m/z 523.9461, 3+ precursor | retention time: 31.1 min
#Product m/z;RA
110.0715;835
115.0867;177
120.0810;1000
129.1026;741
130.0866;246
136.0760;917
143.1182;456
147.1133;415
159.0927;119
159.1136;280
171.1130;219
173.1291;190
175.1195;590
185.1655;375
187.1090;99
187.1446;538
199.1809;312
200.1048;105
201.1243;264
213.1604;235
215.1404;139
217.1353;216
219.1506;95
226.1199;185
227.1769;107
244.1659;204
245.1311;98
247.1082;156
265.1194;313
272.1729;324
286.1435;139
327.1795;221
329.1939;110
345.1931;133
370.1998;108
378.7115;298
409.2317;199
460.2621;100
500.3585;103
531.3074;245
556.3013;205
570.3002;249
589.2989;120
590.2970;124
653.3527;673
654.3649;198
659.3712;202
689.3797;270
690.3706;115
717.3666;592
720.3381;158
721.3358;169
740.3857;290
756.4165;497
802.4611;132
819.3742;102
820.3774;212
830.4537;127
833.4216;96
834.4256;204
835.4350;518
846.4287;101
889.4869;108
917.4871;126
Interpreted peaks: 175.12 (y1) | 272.17 (y2) | 409.23 (y3) | 556.30 (y4) | 653.35 (y5) | 327.18 (y5^2+) | 740.39 (y6) | 570.30 (b5) | 717.37 (b6) | 830.45 (b7) | 917.49 (b8) | 689.38 (a6) | 802.46 (a7) | 889.49 (a8) | 110.07 (immonium H) | 120.08 (immonium F)
Sequence: LRNEGFLSPFHPR (secure)
Modifications: none | Molecular formula: C72H108N22O18 | Monoisotopic mass: 1568.8212 Da | Explained intensity: 35% | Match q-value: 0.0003 | Observed mass: 1568.816 Da | Residues the ladder does not order: L1-G5

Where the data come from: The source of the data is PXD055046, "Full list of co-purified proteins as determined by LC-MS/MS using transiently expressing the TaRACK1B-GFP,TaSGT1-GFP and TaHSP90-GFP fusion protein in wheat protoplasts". The sample was obtained from Triticum aestivum. GFP-tagged wheat proteins TaRACK1B, TaSGT1 and TaHSP90 were transiently expressed in wheat protoplasts and immunoprecipitated to identify their co-purifying interacting proteins by LC-MS/MS. Each run holds the pull-down of one bait protein. Enzyme used for proteolysis: trypsin. Precursors were fragmented using HCD.